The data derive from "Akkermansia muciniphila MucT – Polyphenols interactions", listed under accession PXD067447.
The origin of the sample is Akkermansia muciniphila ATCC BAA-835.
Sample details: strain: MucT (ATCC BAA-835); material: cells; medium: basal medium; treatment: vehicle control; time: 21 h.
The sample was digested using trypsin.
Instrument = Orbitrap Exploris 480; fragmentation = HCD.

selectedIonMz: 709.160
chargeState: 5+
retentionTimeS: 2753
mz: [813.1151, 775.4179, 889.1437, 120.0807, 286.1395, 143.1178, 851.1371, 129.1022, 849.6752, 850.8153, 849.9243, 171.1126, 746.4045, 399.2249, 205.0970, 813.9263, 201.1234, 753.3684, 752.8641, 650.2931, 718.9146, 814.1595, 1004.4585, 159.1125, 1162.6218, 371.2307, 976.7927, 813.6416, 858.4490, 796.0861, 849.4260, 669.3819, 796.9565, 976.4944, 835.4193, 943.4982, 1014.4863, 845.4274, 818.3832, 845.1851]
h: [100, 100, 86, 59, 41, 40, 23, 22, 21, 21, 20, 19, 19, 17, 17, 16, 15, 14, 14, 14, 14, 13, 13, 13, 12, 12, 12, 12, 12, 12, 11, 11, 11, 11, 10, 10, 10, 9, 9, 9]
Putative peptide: no peptide assigned